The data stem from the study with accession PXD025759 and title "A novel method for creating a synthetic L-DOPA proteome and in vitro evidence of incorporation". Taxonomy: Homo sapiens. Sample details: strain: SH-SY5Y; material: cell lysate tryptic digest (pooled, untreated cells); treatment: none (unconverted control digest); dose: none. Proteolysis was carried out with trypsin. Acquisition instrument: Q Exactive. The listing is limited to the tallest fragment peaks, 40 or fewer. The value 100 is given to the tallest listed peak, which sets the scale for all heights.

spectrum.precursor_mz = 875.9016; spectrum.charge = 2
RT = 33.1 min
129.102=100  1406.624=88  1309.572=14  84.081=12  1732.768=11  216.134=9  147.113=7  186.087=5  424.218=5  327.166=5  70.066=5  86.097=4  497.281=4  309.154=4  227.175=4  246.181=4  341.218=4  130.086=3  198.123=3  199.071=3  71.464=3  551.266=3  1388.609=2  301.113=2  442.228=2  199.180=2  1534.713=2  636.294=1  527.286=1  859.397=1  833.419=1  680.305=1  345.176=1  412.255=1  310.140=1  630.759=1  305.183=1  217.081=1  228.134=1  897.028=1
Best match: ESKPPDSSKDEC[Propionamide]MVK
Match confidence: 99%
Mods: propionamide on C12
Formula: C71H119N19O28S2
Monoisotopic mass: 1749.7913 Da
Mass error: -1.5 ppm
Matched intensity: 84%
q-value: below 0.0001
Source protein: Serotransferrin (TF, Q29443)
Residues: 351-365
Protein's organism: Bos taurus
Annotated peaks:
imm P	70.066
imm K-NH3	84.081
y1-H2O	129.102
y1-NH3	130.086
y1	147.113
internal SK-H2O	198.123
b2-H2O	199.071
internal SK	216.134
b2	217.081
y2	246.181
internal PPD	310.140
b3-H2O	327.166
b3	345.176
b4-H2O	424.218
b4	442.228
y4	551.266
b6-H2O	636.294
y5	680.305
y11	1309.572
y12-H2O	1388.609
y12	1406.624
y13	1534.713